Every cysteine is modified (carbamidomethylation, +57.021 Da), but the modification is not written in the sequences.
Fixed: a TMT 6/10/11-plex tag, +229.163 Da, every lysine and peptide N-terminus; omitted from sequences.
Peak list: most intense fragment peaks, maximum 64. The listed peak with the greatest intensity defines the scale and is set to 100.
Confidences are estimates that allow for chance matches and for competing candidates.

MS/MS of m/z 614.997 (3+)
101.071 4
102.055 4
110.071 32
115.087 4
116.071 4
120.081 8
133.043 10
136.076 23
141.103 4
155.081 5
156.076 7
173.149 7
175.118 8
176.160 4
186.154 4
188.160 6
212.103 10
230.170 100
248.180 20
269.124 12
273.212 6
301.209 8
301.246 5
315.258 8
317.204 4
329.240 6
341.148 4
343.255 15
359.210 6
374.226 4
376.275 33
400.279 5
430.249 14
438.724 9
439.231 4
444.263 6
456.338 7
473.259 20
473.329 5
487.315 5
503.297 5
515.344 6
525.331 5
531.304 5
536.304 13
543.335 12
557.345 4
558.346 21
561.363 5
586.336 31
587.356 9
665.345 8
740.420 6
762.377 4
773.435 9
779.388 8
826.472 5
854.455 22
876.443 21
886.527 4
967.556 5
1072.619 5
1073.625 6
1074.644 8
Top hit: ENIPGNLPNECK
ID confidence: very strong
Mods: only the fixed ones
Chemical formula: C73[13C]8H133N19[15N]2O25S
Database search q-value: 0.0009
Protein's organism: Equus caballus
Observed mass: 1841.969 Da
Peak identities: 376.275 [y1], 536.304 [y2], 665.345 [y3], 779.388 [y4], 876.443 [y5], 438.724 [y5(2+)], 359.210 [b1], 473.259 [b2], 586.336 [b3], 740.420 [b5], 854.455 [b6], 558.346 [a3], 269.124 [internal-PGN], 439.231 [internal-NLPN], 102.055 [Imm-E], 133.043 [Imm-C(cam)], 230.170 [whole tag]

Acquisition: Organism(s): Equus caballus. Sample details: material: saliva; mixed conditions: acute abdominal disease and healthy horses with pooled internal standard. Digestion: trypsin. Measurements were performed with Q Exactive Plus as the instrument.